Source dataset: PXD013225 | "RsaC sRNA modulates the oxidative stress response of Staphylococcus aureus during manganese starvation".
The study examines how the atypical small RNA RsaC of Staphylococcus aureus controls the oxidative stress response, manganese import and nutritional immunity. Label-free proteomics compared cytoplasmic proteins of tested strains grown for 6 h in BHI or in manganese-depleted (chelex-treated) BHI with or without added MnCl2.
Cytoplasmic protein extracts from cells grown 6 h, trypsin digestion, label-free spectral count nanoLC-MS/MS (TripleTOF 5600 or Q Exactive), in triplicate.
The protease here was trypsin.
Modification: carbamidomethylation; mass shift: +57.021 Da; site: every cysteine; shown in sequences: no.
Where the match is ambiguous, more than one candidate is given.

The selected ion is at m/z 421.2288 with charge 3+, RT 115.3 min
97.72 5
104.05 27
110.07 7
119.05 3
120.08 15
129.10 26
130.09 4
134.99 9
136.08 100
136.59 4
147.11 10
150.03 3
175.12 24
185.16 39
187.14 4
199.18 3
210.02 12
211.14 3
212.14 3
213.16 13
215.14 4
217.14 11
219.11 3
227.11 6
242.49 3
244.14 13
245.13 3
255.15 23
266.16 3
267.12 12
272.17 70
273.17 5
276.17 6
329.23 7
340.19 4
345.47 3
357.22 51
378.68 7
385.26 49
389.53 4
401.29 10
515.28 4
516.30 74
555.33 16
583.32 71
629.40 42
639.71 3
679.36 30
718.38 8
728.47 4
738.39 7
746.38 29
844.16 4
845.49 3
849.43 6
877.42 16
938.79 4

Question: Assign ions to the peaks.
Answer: 175.12 y1 | 272.17 y2 | 136.59 y2++ | 385.26 y3 | 516.30 y4 | 679.36 y5 | 340.19 y5++ | 244.14 b2 | 357.22 b3 | 583.32 b5 | 746.38 b6 | 877.42 b7 | 255.15 y2-NH3 | 227.11 b2-NH3 | 329.23 a3 | 555.33 a5 | 849.43 a7 | 211.14 int(LP) | 217.14 int(MI-CO) | 245.13 int(MI) | 104.05 imm M | 136.08 imm Y

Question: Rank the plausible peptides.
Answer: SRLPEYMIPR, 99%

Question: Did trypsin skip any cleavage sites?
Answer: Missed sites: 1, after R2.